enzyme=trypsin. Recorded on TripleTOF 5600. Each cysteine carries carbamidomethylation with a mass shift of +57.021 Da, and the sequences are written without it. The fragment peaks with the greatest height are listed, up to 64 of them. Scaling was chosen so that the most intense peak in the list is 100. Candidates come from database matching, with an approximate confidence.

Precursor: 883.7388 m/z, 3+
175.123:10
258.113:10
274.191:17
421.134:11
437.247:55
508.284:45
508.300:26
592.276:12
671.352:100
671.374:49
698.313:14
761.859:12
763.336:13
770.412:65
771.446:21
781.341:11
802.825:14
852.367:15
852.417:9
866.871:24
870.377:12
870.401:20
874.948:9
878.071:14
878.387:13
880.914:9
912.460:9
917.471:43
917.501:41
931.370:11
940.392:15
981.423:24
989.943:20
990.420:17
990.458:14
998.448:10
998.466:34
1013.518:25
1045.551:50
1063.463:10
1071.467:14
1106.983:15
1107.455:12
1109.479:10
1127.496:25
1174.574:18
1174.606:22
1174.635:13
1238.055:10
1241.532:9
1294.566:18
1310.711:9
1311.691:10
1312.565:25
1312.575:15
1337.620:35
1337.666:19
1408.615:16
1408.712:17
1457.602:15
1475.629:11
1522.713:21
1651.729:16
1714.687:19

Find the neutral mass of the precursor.
A neutral mass of 2648.195 Da follows from (m/z − 1.00728) × 3.

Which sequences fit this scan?
ELHSSGSTAQENAM(diox)EQFVYAYVR 90%

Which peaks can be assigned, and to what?
m/z 274.19: y2+
m/z 437.25: y3+
m/z 508.28: y4+
m/z 671.35: y5+
m/z 770.41: y6+
m/z 917.50: y7+
m/z 1045.55: y8+
m/z 1174.57: y9+
m/z 1337.62: y10+
m/z 1522.71: y12+
m/z 761.86: y12++
m/z 1651.73: y13+
m/z 698.31: b7+
m/z 870.40: b9+
m/z 998.45: b10+
m/z 1127.50: b11+
m/z 1241.53: b12+
m/z 1312.58: b13+
m/z 1475.63: b14+
m/z 802.83: b15++
m/z 866.87: b16++
m/z 940.39: b17++
m/z 989.94: b18++
m/z 1071.47: b19++
m/z 1106.98: b20++
m/z 1238.06: b22++
m/z 781.34: b8-H2O+
m/z 981.42: b10-NH3+
m/z 1109.48: b11-H2O+
m/z 1294.57: b13-H2O+
m/z 1457.60: b14-H2O+
m/z 1714.69: b16-H2O+
m/z 931.37: b17-H2O++
m/z 878.07: p-NH3+++

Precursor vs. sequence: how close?
m/z (calc) = 883.7344; error = +5.0 ppm.